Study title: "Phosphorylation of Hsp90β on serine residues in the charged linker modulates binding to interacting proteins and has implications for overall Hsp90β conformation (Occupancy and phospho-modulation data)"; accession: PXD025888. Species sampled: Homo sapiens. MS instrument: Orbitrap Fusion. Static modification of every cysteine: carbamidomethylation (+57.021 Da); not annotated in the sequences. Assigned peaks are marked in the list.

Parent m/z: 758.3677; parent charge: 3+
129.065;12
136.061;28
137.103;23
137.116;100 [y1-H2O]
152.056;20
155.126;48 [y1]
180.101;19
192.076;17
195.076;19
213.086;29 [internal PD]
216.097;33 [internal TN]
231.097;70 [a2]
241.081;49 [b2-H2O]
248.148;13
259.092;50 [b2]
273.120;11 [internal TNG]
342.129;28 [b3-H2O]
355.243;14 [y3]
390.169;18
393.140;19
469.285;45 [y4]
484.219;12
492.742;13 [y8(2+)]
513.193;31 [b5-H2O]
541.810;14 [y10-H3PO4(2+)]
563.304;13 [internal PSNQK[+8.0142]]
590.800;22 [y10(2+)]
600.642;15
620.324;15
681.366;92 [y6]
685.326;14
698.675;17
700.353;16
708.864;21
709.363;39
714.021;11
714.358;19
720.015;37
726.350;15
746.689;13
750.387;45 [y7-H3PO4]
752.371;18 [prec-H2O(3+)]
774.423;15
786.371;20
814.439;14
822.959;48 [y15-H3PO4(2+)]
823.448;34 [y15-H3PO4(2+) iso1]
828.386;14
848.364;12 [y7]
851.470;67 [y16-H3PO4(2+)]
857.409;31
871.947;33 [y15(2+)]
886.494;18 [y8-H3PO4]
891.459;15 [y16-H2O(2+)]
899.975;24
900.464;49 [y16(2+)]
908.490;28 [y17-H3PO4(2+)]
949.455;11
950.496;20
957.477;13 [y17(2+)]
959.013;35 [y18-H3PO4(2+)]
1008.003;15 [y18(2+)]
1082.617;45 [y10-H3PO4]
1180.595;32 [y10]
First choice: EETNGPSNQK[+8.0142]PVK[+8.0142]S[+79.9663]PDNSIK[+8.0142]
Probability: 99%
Mods: a heavy SILAC label on K10, a heavy SILAC label on K13, phosphorylation on S14 and a heavy SILAC label on K20 | Error: +0.6 ppm | Taxon: Homo sapiens | Stretches of unproven order: P6-K10, P11-V12, P15-D16, S18-I19